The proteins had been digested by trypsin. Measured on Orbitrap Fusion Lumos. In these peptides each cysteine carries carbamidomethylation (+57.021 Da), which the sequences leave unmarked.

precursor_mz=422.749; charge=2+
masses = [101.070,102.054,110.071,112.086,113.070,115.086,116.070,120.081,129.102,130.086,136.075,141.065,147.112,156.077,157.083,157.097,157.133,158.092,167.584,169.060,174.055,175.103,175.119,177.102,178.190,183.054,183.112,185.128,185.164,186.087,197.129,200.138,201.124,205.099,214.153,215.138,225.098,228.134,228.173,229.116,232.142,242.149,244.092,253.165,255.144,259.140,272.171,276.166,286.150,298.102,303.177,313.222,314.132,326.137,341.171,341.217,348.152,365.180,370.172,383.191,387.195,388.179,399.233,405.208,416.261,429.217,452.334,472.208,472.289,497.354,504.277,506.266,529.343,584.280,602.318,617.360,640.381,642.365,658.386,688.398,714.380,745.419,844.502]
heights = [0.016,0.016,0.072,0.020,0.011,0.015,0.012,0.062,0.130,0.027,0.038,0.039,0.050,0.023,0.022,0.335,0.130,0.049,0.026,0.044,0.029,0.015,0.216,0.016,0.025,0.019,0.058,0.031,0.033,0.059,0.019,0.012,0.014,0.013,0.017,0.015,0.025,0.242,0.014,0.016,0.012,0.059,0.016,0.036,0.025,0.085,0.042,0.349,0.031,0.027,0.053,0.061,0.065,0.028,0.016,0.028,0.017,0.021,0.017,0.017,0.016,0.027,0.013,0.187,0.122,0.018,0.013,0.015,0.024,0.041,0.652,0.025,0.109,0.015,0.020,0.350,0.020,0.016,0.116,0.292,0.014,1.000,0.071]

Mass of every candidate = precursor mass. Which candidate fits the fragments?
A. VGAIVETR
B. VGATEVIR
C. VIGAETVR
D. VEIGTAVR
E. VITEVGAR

Answer: A
b and y ions that find a matching peak: 10 for A, 6 for B, 4 for C, 3 for D and 3 for E.

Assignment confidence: firm
Fragment annotation: imm. E (102.054), imm. R-NH3 (112.086), a2 (129.102), b2 (157.097), internal AI-CO (157.133), y1-NH3 (158.092), y1 (175.119), internal AI (185.128), a3 (200.138), internal VE-CO (201.124), b3 (228.134), internal VE (229.116), internal GAI (242.149), y2-NH3 (259.140), y2 (276.166), a4 (313.222), b4 (341.217), y3-H2O (387.195), y3-NH3 (388.179), y3 (405.208), y4 (504.277), y5 (617.360), y6 (688.398), y7 (745.419)